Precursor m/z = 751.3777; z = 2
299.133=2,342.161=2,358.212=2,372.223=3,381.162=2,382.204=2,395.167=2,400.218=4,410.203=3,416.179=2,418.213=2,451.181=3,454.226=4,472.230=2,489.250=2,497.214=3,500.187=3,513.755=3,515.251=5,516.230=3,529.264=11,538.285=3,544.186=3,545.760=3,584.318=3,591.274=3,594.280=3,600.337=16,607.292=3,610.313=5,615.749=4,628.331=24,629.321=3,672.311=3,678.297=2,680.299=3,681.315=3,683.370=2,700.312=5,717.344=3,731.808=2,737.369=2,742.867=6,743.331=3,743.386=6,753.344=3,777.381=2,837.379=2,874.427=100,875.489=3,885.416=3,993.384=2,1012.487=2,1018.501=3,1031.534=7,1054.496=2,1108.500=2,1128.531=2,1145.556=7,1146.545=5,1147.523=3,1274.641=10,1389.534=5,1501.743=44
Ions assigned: {"y5": 591.274, "y6 +S": 678.297, "y7 +V": 777.381, "y8 +P": 874.427, "y11 +DGV": 1145.556, "b5": 529.264, "b6 +V": 628.331, "y10-H2O": 1012.487, "y11-NH3": 1128.531, "b4-H2O": 454.226, "b6-H2O": 610.313, "a6": 600.337, "precursor-NH3++": 742.867, "precursor": 1501.743, "int. KDGV": 400.218, "int. DKDG": 416.179}
Suggested sequence: LDKDGVPVSSEAER
Confidence: 0.90
Mods: none
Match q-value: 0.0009
Protein: Endoplasmic reticulum-Golgi intermediate compartment protein 3 (Ergic3, Q9CQE7)
Organism: Mus musculus
Observed mass: 1500.741 Da

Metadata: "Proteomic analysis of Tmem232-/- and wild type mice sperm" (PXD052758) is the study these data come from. Material from Mus musculus was analysed. Sample conditions: material: sperm from caudal epididymis; time: 8 weeks old; multiplexed genotypes: Tmem232 knockout and wild type. The sample was digested using trypsin. MS/MS acquired on timsTOF Pro. Fragment m/z values are singly charged equivalents where a charge could be assigned, and as recorded otherwise.